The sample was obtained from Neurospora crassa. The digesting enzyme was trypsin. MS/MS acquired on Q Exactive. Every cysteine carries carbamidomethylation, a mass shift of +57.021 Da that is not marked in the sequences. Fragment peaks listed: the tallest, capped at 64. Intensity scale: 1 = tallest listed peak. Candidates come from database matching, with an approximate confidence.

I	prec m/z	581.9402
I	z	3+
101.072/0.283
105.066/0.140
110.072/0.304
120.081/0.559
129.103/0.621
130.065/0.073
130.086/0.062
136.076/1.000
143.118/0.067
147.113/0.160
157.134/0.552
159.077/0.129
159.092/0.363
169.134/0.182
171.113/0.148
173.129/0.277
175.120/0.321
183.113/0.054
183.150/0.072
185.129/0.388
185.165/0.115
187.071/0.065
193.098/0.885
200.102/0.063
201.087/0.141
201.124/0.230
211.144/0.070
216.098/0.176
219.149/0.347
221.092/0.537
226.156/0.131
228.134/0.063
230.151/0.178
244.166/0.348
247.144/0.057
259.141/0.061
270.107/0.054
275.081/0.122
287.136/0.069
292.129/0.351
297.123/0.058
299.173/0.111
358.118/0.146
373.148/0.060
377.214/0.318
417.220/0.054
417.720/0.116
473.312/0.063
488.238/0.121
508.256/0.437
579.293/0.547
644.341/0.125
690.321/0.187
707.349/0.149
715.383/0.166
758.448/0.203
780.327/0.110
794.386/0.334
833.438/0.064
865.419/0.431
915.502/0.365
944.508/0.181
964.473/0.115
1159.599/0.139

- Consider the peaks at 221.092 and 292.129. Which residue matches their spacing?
  The peaks are 71.037 apart, matching alanine (A) with residue mass 71.037.

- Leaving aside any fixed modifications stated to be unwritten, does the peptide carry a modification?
  No, nothing to report.

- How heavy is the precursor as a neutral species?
  The expression (m/z − 1.00728) × 3 evaluates to 1742.799 Da.

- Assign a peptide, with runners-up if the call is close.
  GYALNCTVASQAMTTR (firm)

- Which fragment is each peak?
  101.072 imm Q | 136.076 imm Y | 143.118 VA-CO internal | 157.134 AL-CO internal | 159.077 AS internal | 171.113 VA internal | 173.129 TV-CO internal | 175.120 y1 | 183.113 TV-H2O internal | 185.129 AL internal | 193.098 a2 | 200.102 QA internal | 201.124 TV internal | 216.098 SQ internal | 221.092 b2 | 228.134 LN internal | 259.141 y2-NH3 | 275.081 NC internal | 287.136 ASQ internal | 292.129 b3 | 299.173 ALN internal | 377.214 y3 | 508.256 y4 | 579.293 y5 | 690.321 y6-NH3 | 707.349 y6 | 780.327 b7 | 794.386 y7 | 865.419 y8 | 964.473 y9

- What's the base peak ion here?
  Identity of m/z 136.076: imm Y - the immonium ion of tyrosine.

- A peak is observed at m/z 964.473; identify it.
  m/z 964.473: y9, the last 9 residues (VASQAMTTR), charge 1+.